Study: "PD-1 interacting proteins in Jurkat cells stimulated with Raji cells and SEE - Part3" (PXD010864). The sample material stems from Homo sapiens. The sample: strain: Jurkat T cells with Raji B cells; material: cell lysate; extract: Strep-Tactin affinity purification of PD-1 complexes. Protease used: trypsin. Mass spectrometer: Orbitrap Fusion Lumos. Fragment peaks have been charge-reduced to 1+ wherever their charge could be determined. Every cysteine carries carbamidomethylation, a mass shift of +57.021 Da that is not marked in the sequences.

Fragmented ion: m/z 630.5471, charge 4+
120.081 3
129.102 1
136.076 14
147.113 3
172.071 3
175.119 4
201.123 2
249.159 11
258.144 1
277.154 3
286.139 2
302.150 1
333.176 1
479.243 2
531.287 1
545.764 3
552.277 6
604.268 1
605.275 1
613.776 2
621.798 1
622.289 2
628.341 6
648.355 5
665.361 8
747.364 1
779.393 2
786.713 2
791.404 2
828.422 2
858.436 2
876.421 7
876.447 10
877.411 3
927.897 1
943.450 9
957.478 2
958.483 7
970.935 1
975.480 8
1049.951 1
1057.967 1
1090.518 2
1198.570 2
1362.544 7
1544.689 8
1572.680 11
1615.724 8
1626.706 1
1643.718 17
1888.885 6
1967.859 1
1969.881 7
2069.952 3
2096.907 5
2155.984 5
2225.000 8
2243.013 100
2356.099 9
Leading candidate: YLSSVSSQETQGGPLAPMTGTIEK + a calcium ion in place of two protons (+37.947 Da) (site open)
Certainty: 40%
Peak assignments:
129.102  y1-H2O
136.076  Imm-Y
147.113  y1
201.123  int LS
249.159  a2
258.144  y2-H2O
277.154  b2
648.355  y6
779.393  y7
858.436  y8-H2O
876.447  y8
1362.544  b13
1544.689  a15
1572.680  b15
1615.724  a16
1626.706  b16-NH3
1643.718  b16
1969.881  y19
2155.984  y21
2225.000  y22-H2O
2243.013  y22
2356.099  y23